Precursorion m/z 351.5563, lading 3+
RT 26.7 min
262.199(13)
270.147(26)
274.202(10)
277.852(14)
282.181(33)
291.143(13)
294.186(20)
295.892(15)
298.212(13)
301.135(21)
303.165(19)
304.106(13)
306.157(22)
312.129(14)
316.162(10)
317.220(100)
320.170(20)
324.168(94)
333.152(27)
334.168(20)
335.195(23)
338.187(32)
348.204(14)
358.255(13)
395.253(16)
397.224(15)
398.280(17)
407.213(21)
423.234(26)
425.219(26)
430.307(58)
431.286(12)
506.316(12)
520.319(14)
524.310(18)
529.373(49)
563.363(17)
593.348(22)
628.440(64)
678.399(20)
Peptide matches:
- SISHVVIGLK: 0.99
Modified residues: none
Monoisotopic mass: 1051.6390 Da
Share of listed intensity explained: 51%
Bonds covered: 5 of 9
Measured neutral mass: 1051.647 Da
Order not shown by the fragments: S1-H4, L9-K10
Peak assignments:
270.147 → b3-H2O
306.157 → internal-SHV-H2O
317.220 → y3
324.168 → internal-SHV
338.187 → internal-ISH
397.224 → b8 2+
423.234 → internal-SHVV
425.219 → b4
430.307 → y4
529.373 → y5
628.440 → y6

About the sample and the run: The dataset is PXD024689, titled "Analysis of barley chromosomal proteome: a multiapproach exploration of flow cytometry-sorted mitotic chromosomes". The sample comes from Hordeum vulgare. Sample conditions: strain: Morex. The protease here was trypsin. Measured on maXis.